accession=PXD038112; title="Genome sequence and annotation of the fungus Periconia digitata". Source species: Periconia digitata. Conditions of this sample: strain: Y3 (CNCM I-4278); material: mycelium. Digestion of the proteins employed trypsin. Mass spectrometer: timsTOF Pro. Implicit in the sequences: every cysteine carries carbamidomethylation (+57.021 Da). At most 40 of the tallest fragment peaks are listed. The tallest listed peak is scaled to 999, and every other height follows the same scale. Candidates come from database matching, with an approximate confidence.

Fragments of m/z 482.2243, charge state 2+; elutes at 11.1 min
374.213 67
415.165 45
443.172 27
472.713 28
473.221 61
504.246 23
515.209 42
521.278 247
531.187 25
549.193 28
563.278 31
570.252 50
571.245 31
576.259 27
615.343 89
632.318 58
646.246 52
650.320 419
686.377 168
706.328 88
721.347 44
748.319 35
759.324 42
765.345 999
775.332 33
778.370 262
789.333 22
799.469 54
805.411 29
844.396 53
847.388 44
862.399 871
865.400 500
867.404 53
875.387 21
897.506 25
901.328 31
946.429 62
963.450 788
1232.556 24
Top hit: TPDEFAQR
Probability: 0.99
Also possible: none
PTMs: none
Elemental formula: C41H62N12O15
Theoretical neutral mass: 962.4458 Da
Precursor mass error: -12.1 ppm
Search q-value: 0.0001
Source protein: ABC transporter domain-containing protein (PDIGIT_LOCUS3732, A0A9W4U8C4)
Protein's organism: Periconia digitata
Ions assigned: [(374.213, "y3"), (443.172, "b4"), (473.221, "parent-H2O++"), (521.278, "y4"), (650.320, "y5"), (748.319, "y6-NH3"), (765.345, "y6"), (789.333, "b7"), (862.399, "y7"), (963.450, "parent")]